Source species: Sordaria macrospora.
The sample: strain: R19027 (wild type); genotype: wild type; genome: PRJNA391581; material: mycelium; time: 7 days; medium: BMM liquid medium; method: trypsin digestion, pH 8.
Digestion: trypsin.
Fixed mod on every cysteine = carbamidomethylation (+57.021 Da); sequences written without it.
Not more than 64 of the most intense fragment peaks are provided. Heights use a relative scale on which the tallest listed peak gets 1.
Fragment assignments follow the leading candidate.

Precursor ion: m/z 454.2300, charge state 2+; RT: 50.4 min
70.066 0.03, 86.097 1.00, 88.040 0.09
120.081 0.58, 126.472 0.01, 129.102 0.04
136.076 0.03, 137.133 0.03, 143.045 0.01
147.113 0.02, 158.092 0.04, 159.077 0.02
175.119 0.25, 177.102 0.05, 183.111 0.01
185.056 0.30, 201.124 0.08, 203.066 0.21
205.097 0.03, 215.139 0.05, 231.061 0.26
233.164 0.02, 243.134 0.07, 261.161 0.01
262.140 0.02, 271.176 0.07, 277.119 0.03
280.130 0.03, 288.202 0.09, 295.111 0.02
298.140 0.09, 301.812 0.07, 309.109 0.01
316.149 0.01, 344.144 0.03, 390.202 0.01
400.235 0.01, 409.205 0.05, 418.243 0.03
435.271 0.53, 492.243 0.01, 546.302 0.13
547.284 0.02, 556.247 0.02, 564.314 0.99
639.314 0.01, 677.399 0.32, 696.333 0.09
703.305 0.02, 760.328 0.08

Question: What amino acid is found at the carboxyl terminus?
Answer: R, that is, arginine.

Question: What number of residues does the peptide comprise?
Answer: The peptide has 7 residues.

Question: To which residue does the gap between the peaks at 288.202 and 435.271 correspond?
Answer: Measured gap 147.069 versus residue mass 147.068: a match to phenylalanine (F).

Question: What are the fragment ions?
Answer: 175.119 [y1 +R] | 288.202 [y2 +L] | 435.271 [y3 +F] | 564.314 [y4 +E] | 677.399 [y5 +I] | 231.061 [b2 +DD] | 344.144 [b3 +I] | 158.092 [y1-NH3] | 271.176 [y2-NH3] | 418.243 [y3-NH3] | 546.302 [y4-H2O] | 547.284 [y4-NH3] | 88.040 [a1] | 203.066 [a2] | 316.149 [a3] | 215.139 [internal-IE-CO] | 233.164 [internal-FL-CO] | 243.134 [internal-IE] | 261.161 [internal-FL] | 277.119 [internal-EF] | 390.202 [internal-IEF] | 86.097 [immonium L/I] | 120.081 [immonium F]

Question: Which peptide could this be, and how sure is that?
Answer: DDIEFLR
Match probability: 99%

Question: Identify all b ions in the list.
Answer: b2 and b3.